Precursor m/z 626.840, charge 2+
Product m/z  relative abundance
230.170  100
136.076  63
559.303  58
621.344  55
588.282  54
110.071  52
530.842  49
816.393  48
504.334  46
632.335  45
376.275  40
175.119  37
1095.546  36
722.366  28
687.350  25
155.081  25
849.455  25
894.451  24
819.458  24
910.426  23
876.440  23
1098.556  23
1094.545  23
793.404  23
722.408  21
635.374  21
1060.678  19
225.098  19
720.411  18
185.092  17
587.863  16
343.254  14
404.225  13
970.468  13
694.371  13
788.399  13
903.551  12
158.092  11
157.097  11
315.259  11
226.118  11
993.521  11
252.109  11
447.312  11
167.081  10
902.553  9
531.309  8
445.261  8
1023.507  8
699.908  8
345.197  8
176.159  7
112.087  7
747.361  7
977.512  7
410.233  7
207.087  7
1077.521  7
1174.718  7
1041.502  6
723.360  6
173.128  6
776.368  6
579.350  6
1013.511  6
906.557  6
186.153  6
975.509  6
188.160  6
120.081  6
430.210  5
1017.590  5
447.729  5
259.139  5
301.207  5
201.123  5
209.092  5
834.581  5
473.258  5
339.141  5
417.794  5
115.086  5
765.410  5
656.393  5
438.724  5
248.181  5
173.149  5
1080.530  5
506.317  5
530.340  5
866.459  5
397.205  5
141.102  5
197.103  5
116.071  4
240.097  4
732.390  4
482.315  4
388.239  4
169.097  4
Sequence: (tmt)-IYDVEQTR - near certain
PTMs: a TMT 6/10/11-plex tag on the N-terminus; Intensity explained: 29%; Bond coverage: 7 of 7; Species: Mus musculus; Observed mass: 1251.665 Da; Residues whose order the peaks leave open: none
Fragment assignments: Imm-R-NH3 112.087, Imm-Y 136.076, y1-NH3 158.092, y1 175.119, cleaved tag 230.170, y2-NH3 259.139, a1 315.259, b1 343.254, y3 404.225, b2 506.317, b3 621.344, y5 632.335, b4 720.411, y6 747.361, b5 849.455, y7 910.426, b6 977.512

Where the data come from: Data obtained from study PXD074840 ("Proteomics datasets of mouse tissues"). Organism: Mus musculus. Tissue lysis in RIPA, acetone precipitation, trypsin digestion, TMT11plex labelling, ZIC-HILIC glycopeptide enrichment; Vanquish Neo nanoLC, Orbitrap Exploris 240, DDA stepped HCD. Sample details: strain: C57BL/6N; sex: male and female mixed in TMT set. Enzymatic digestion was performed using trypsin. Instrument = Orbitrap Exploris 240; fragmentation = HCD.